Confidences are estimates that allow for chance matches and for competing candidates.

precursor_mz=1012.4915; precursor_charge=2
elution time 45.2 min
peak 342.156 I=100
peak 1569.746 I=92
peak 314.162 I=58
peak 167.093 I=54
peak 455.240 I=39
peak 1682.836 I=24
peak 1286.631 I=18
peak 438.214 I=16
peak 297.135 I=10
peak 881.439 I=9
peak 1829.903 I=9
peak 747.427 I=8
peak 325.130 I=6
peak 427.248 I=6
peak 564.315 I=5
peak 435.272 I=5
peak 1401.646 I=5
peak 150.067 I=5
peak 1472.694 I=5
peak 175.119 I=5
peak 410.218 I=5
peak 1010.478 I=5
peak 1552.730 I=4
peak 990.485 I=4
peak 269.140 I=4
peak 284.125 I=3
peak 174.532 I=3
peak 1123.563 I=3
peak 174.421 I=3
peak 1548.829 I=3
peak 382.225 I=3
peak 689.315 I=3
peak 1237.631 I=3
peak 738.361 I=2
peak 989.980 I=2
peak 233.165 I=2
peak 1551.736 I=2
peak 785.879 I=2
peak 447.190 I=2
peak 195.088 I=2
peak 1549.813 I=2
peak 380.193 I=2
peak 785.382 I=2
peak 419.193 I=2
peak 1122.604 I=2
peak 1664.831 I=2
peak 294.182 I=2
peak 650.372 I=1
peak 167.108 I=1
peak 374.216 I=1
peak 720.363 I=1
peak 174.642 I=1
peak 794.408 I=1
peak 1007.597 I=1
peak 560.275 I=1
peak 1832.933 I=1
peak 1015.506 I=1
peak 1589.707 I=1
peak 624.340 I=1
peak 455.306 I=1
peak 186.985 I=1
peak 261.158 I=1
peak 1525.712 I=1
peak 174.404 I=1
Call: [Carbamidomethyl]-HFIPADYLESTEEFIR
How sure: 80%
Alternatives: H[Carbamidomethyl]FIPADYLESTEEFIR (prob. 10%)
The site of the modification is ambiguous.
Annotation under the best match:
342.156 b2
1569.746 y13
314.162 a2
167.093 a1
455.240 b3
1682.836 y14
1286.631 y10
881.439 y7
1829.903 y15
427.248 a3
564.315 y4
435.272 y3
1401.646 y11
1472.694 y12
175.119 y1
1010.478 y8
1552.730 y13-NH3
284.125 internal PAD
1123.563 y9
689.315 internal PADYLE
738.361 b6
233.165 internal FI-CO
1551.736 y13-H2O
785.879 y13²⁺ 13C
447.190 internal PADY
195.088 b1
785.382 y13²⁺
1664.831 y14-H2O
794.408 y6
560.275 internal PADYL
1589.707 b13
261.158 internal FI

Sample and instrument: Species sampled: Sus scrofa domesticus. The sample: material: decellularized heart extracellular matrix hydrogel. Enzyme: trypsin. MS instrument: Q Exactive HF | fragmentation: HCD.